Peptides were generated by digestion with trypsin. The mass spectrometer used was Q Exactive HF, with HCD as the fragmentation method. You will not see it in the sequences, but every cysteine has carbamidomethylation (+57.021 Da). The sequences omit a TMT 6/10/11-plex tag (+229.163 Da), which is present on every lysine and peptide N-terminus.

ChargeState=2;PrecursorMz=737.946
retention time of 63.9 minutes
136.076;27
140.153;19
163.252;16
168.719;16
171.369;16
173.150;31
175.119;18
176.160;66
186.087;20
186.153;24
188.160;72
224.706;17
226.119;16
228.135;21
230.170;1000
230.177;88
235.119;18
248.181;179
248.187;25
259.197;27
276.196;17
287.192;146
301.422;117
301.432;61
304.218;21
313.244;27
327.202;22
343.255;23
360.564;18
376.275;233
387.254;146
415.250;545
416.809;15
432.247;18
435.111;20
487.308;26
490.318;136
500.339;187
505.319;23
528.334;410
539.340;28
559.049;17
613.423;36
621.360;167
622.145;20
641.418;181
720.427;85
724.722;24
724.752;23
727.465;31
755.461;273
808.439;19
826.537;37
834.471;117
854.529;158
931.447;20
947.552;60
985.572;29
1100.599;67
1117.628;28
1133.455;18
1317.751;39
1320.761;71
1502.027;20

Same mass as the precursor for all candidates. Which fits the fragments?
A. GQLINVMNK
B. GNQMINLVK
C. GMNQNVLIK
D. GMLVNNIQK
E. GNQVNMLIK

It is A, GQLINVMNK. Matched ions (b and y): 13 for A, 2 for B, 2 for C, 2 for D and 2 for E.

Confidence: 99%
Explained peaks:
* 230.17 = whole tag
* 415.25 = b(2)
* 528.33 = b(3)
* 755.46 = b(5)
* 376.28 = y(1)
* 500.34 = a(3)
* 641.42 = b(4)
* 621.36 = y(3)
* 854.53 = b(6)
* 387.25 = a(2)
* 287.19 = b(1)
* 490.32 = y(2)
* 834.47 = y(5)
* 720.43 = y(4)
* 947.55 = y(6)
* 826.54 = a(6)
* 613.42 = a(4)
* 727.47 = a(5)
* 985.57 = b(7)
* 259.20 = a(1)
* 327.20 = int INV
* 228.14 = int IN